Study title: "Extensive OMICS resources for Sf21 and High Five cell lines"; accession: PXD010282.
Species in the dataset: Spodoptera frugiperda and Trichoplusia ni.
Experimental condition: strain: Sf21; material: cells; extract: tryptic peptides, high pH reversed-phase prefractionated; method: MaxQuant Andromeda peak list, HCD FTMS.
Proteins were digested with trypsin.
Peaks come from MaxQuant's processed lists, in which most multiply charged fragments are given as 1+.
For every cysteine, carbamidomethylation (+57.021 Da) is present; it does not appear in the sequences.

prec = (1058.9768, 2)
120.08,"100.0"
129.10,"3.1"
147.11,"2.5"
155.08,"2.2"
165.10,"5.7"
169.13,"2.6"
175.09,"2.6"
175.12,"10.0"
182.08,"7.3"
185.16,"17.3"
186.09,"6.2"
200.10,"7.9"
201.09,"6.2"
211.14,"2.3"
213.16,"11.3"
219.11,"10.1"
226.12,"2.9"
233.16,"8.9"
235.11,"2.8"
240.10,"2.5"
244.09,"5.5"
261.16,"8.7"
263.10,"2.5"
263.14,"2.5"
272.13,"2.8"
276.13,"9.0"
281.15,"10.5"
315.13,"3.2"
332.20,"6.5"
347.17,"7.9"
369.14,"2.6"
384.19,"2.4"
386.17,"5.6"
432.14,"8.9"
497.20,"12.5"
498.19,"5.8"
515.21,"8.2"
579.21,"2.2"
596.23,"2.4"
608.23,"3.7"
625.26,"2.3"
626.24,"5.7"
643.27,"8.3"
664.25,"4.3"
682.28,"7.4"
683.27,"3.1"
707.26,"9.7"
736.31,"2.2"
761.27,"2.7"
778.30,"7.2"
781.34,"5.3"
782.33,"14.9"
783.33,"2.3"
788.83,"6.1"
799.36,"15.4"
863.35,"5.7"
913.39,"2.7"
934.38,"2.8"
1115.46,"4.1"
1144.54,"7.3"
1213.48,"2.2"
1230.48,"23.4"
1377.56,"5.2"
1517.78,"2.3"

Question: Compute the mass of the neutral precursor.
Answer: 2115.939 Da, obtained as 2 × (m/z − 1.00728).

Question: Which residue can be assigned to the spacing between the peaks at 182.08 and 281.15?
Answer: The distance between the peaks is 99.07, which fits the residue mass of valine (V), 99.07.

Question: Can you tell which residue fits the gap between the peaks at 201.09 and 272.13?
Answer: Gap 71.04: alanine (A), residue mass 71.04.

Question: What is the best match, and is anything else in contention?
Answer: EAANEQGVNSDDFQAFLVY
Confidence: confident, 99%

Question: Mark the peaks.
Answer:
m/z 182.08: y1 +Y
m/z 281.15: y2 +V
m/z 201.09: b2 +EA
m/z 272.13: b3 +A
m/z 386.17: b4 +N
m/z 515.21: b5 +E
m/z 643.27: b6 +Q
m/z 799.36: b8 +GV
m/z 913.39: b9 +N
m/z 1115.46: b11 +SD
m/z 1230.48: b12 +D
m/z 1377.56: b13 +F
m/z 263.14: y2-18
m/z 369.14: b4-17
m/z 497.20: b5-18
m/z 498.19: b5-17
m/z 625.26: b6-18
m/z 626.24: b6-17
m/z 682.28: b7-18
m/z 683.27: b7-17
m/z 781.34: b8-18
m/z 782.33: b8-17
m/z 185.16: LV-28 internal
m/z 186.09: AN internal
m/z 200.10: QA internal
m/z 213.16: LV internal
m/z 219.11: AF internal
m/z 233.16: FL-28 internal
m/z 235.11: DF-28 internal
m/z 244.09: NE internal
m/z 261.16: FL internal
m/z 263.10: DF internal
m/z 276.13: FQ internal
m/z 315.13: ANE internal
m/z 332.20: AFL internal
m/z 347.17: FQA internal
m/z 432.14: NSDD internal
m/z 120.08: Imm-F
m/z 783.33: b8-17 iso1

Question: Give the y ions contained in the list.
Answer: y1 and y2.

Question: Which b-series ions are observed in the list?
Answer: b2, b3, b4, b5, b6, b8, b9, b11, b12 and b13.